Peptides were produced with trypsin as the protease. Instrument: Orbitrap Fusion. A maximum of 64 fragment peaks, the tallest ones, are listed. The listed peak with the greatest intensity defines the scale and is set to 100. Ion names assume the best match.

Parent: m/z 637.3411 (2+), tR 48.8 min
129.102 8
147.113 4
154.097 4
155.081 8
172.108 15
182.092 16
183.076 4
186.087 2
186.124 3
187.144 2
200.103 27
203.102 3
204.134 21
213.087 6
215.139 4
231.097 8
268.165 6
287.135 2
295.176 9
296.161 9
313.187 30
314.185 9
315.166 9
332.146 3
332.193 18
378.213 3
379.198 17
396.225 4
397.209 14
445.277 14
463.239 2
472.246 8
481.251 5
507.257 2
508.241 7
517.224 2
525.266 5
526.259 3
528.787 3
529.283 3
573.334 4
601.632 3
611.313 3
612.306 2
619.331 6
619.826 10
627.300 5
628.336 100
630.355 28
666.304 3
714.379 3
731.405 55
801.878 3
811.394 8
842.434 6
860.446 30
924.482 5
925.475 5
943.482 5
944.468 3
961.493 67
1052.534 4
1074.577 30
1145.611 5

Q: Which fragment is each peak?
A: prec-H2O++ 628.336 | y9+ 961.493 | y7+ 731.405 | b3+ 313.187 | y8+ 860.446 | y10+ 1074.577 | y6+ 630.355 | b2+ 200.103 | y2+ 204.134 | y3+ 332.193 | b2-H2O+ 182.092 | a2+ 172.108 | y4+ 445.277 | b4-NH3+ 397.209 | y3-H2O+ 314.185 | b3-NH3+ 296.161 | b3-H2O+ 295.176 | y3-NH3+ 315.166 | TE internal 231.097 | y9-H2O++ 472.246 | y1-H2O+ 129.102 | b8-H2O+ 811.394 | y8-H2O+ 842.434 | TE-H2O internal 213.087 | y9-H2O+ 943.482 | y9++ 481.251 | b5-H2O+ 525.266 | b9-H2O+ 924.482 | b6-NH3+ 627.300 | y11+ 1145.611 | b2-NH3+ 183.076 | b4-H2O+ 396.225 | b10-H2O+ 1052.534 | IT internal 215.139 | y1+ 147.113 | y5+ 573.334 | TET internal 332.146 | y9-NH3+ 944.468 | TE-CO internal 203.102 | y2-H2O+ 186.124 | y10-NH3++ 529.283 | y7-NH3+ 714.379 | y10-H2O++ 528.787 | GQ internal 186.087 | TGQ internal 287.135 | IT-CO internal 187.144

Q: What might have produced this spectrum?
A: QAITETGQIQGK [0.99]

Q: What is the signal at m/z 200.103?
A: m/z 200.103 is b2+: the first 2 residues (QA), charge 1+.

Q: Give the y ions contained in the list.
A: y1, y2, y3, y4, y5, y6, y7, y8, y9, y10 and y11.

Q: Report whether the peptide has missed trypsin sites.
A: There are none.